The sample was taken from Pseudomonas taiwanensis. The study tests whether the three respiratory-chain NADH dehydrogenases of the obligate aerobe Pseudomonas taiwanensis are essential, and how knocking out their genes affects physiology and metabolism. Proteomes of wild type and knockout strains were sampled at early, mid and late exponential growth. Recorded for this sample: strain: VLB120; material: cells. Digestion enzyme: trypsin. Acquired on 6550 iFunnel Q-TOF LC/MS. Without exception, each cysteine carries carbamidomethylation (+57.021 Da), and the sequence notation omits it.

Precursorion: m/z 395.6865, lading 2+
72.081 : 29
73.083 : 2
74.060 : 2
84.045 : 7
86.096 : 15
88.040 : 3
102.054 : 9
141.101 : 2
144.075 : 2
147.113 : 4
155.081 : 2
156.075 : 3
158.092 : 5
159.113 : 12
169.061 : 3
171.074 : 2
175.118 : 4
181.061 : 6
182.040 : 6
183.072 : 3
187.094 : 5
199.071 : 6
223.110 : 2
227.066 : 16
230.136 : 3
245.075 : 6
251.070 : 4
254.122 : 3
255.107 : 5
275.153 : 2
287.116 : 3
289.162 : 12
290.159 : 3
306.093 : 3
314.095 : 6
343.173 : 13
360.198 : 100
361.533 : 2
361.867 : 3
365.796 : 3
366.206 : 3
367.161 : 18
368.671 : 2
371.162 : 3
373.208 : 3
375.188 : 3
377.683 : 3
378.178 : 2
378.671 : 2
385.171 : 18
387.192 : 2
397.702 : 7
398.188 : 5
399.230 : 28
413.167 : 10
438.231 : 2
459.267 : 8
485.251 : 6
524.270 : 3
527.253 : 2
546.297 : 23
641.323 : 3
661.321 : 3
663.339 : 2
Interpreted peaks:
| m/z | ion |
|---|---|
| 72.08 | imm. V |
| 73.08 | imm. V M+1 |
| 84.05 | imm. E-H2O |
| 88.04 | imm. D |
| 102.05 | a1 |
| 158.09 | y1-NH3 |
| 175.12 | y1 |
| 227.07 | b2-H2O |
| 230.14 | y4++ |
| 245.08 | b2 |
| 289.16 | y2 |
| 314.10 | b3-H2O |
| 343.17 | y3-NH3 |
| 360.20 | y3 |
| 413.17 | b4-H2O |
| 459.27 | y4 |
| 546.30 | y5 |
| 661.32 | y6 |
Suggested sequence: EDSVANR 99%
Modified residues: none | Elemental formula: C30H51N11O14 | Calculated monoisotopic mass: 789.3617 Da | Matched intensity: 54% | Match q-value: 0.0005 | Species: Pseudomonas taiwanensis | Precursor neutral mass: 789.358 Da